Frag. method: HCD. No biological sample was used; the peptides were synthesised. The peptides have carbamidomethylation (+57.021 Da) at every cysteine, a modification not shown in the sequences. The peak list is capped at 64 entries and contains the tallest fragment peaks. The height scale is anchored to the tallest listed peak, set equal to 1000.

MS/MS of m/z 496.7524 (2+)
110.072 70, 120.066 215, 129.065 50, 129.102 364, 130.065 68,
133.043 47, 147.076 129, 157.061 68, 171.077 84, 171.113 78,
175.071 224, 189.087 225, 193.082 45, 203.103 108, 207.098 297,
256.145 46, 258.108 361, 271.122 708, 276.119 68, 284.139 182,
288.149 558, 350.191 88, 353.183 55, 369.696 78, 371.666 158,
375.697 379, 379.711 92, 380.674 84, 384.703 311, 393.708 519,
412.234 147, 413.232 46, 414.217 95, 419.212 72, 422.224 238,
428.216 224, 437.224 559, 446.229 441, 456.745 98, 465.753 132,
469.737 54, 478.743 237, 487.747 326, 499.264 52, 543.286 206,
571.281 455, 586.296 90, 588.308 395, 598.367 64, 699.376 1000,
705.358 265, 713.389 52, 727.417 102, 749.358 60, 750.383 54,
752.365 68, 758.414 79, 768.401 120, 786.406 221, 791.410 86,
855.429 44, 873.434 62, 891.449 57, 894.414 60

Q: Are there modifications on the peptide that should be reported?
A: No reportable modification.

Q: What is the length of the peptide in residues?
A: 8 amino acid residues.

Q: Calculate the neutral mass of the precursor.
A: Computed: 991.490 Da. Method: (m/z − 1.00728) × 2.

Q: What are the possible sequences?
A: MRPWKSST - confident

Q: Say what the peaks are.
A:
b5+ 699.376
b2-NH3+ 271.122
b7++ 437.224
b2+ 288.149
b6++ 393.708
b4+ 571.281
parent-H2O++ 487.747
b6-H2O++ 384.703
y2+ 207.098
y6+ 705.358
y4+ 422.224
y2-H2O+ 189.087
internal-SS 175.071
b7-H2O++ 428.216
b6+ 786.406
y1+ 120.066
a4+ 543.286
internal-PW 284.139
internal-PWK 412.234
internal-SS-CO 147.076
b6-H2O+ 768.401
y4-NH3++ 203.103
internal-PWKSS 586.296
b5++ 350.191
a6+ 758.414
y3-H2O+ 276.119
internal-SS-H2O 157.061
b7+ 873.434
y6++ 353.183
internal-PWKS 499.264
internal-PW-CO 256.145
b7-H2O+ 855.429

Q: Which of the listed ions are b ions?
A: b2, b4, b5, b6 and b7.

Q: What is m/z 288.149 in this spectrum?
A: At m/z 288.149: b2+, corresponding to the first 2 residues (MR), charge 1+.

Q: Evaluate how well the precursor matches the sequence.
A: Against the calculated m/z of 496.7527, the error is -0.7 ppm.

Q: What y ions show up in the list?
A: y1, y2, y4 and y6.